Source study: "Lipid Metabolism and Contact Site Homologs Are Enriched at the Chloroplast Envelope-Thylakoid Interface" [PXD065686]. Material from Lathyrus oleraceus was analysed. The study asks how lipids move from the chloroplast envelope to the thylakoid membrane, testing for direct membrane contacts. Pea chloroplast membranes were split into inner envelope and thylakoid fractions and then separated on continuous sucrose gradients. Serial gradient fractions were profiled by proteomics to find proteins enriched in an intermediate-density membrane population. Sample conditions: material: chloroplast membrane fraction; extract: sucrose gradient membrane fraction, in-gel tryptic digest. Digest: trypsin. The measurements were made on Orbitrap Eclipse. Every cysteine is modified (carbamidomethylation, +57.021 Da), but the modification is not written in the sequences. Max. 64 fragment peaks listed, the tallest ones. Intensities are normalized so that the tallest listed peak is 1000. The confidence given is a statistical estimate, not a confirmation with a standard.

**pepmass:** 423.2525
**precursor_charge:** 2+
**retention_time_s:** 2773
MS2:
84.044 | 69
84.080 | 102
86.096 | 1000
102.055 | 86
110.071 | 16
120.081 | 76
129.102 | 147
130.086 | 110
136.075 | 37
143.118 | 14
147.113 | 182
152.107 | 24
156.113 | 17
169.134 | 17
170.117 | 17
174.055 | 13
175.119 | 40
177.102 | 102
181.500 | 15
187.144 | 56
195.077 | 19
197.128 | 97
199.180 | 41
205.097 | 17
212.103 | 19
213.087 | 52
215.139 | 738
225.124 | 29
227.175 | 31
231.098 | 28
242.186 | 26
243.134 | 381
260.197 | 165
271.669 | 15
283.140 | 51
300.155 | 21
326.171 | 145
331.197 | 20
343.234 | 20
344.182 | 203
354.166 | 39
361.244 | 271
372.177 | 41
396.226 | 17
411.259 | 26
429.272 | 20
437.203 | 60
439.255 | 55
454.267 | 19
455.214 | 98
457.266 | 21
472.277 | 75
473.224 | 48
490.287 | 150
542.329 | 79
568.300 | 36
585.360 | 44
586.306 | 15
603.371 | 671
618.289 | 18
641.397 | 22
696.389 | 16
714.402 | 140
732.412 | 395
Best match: LELETLK
Certainty: firm
Formula: C38H68N8O13
Error: -0.2 ppm
Observed mass: 844.490 Da
Annotation:
147.113 → y1
260.197 → y2
361.244 → y3
490.287 → y4
603.371 → y5
732.412 → y6
243.134 → b2
586.306 → b5
129.102 → y1-H2O
130.086 → y1-NH3
242.186 → y2-H2O
343.234 → y3-H2O
472.277 → y4-H2O
585.360 → y5-H2O
714.402 → y6-H2O
225.124 → b2-H2O
568.300 → b5-H2O
215.139 → a2
213.087 → int. ET-H2O
231.098 → int. ET
326.171 → int. LET-H2O
344.182 → int. LET
354.166 → int. ELE-H2O
372.177 → int. ELE
457.266 → int. LETL
473.224 → int. ELET
84.044 → imm. E-H2O
84.080 → imm. K-NH3
86.096 → imm. L/I
102.055 → imm. E